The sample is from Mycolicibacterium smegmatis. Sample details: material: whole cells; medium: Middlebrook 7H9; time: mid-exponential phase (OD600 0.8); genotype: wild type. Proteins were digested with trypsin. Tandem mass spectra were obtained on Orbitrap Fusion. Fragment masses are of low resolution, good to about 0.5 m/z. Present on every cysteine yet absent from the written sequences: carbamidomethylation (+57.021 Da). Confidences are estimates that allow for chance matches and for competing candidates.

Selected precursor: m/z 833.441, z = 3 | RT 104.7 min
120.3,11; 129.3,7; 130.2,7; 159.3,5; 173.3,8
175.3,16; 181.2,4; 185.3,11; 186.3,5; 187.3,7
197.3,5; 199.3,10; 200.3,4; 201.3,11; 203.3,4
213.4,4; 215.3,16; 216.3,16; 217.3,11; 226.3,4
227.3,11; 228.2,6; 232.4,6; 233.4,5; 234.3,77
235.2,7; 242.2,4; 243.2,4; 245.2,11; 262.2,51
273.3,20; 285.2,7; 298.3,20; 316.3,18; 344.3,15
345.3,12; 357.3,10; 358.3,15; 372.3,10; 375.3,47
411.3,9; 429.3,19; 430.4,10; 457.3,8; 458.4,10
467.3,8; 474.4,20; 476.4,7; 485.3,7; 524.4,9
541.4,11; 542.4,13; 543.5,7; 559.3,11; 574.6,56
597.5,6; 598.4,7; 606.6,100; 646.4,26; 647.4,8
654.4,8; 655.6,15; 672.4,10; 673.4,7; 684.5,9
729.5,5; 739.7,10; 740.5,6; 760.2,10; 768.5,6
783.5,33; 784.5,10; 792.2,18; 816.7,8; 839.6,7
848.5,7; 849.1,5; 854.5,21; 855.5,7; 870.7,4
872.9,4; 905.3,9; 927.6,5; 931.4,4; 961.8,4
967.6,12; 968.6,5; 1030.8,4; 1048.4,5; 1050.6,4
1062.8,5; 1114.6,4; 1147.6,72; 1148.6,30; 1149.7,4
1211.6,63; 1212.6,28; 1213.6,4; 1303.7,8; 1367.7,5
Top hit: NFITTLLLSQGVPM[Oxidation]LAHGDELGR, 99%
Backbone bonds with an ion: 18 of 22; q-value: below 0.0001; Precursor neutral mass: 2497.301 Da; Order not fixed by the main ion series: N1-F2, S9-Q10, G11-V12, G18-D19
Fragment ions:
ion	m/z
y11++	606.6
a2	234.3
y11	1211.6
b2	262.2
b3	375.3
y7	783.5
y11 isotope	1212.6
y6	646.4
y8	854.5
y4	474.4
y15++	792.2
y2-NH3	215.3
y1	175.3
b3-NH3	358.3
y9	967.6
y3	345.3
b2-NH3	245.2
b5-H2O	559.3
immonium F	120.3
b4-H2O	458.4
y14-H2O++	739.7
b3-H2O	357.3
y7 isotope	784.5
b6-H2O	672.4
y13++	684.5
y17++	905.3
y4-NH3	457.3
y3++	173.3
y6 isotope	647.4
y16++	848.5
b4	476.4
y16-H2O++	839.6
y8 isotope	855.5
y2	232.4
y20++	1062.8
y9 isotope	968.6
y13	1367.7
y18++	961.8
y10	1114.6